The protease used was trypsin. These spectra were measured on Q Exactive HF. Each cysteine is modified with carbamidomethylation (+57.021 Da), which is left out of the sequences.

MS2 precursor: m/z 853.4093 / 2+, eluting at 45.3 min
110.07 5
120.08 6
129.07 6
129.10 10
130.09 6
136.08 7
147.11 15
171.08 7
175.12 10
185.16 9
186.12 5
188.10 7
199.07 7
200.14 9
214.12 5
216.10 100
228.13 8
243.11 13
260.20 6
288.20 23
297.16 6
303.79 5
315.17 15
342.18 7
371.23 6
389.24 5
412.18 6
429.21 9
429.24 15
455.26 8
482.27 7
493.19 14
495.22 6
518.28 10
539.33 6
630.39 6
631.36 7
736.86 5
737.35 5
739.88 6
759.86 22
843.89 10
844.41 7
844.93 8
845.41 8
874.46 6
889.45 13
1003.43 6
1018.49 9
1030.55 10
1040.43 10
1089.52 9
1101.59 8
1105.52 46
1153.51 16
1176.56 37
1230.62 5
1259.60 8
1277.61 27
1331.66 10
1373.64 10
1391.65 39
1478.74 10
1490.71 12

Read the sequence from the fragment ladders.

Since the precursor at m/z 853.4093 has charge 2+, its neutral mass is 1704.804 Da.

The y series goes from the C-terminus, and its starting value is water plus a proton (19.018):
y1 147.11: +128.09 = K
y2 260.20: +113.09 = L/I
y3 389.24: +129.04 = E
y4 518.28: +129.04 = E
y5 631.36: +113.08 = L/I
y7 889.45: +258.09 = possibly E + E
y8 1018.49: +129.04 = E
y9 1105.52: +87.03 = S
y10 1176.56: +71.04 = A
y11 1277.61: +101.05 = T
y12 1391.65: +114.04 = N
y13 1490.71: +99.06 = V
MH+ exceeds the last y ion by 215.10, corresponding to a gap that could be N + T, or Q + S

b fragments, read from the N-terminus, starting with one proton (1.007):
b2 216.10: +215.09 = a gap that could be N + T, or Q + S
b3 315.17: +99.07 = V
b4 429.21: +114.04 = N

Reading, N- to C-terminus: <gap 215.09>VNTASE<gap 258.09>LEELK (unresolved stretches are given as masses). L = Leu or Ile.

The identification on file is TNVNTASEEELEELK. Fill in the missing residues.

215.09 = TN (calculated 215.091)
258.09 = EE (calculated 258.085)
Its calculated mass is 1704.805 Da, and the precursor gives 1704.804.

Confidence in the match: 99%
Explained peaks: 129.10 (y1-H2O), 130.09 (y1-NH3), 147.11 (y1), 186.12 (internal NV-CO), 188.10 (a2), 199.07 (b2-NH3), 214.12 (internal NV), 216.10 (b2), 260.20 (y2), 297.16 (b3-H2O), 315.17 (b3), 371.23 (y3-H2O), 389.24 (y3), 412.18 (b4-NH3), 429.21 (b4), 518.28 (y4), 631.36 (y5), 736.86 (y13-H2O²⁺), 737.35 (y13-NH3²⁺), 889.45 (y7), 1018.49 (y8), 1105.52 (y9), 1176.56 (y10), 1259.60 (y11-H2O), 1277.61 (y11), 1373.64 (y12-H2O), 1391.65 (y12), 1490.71 (y13)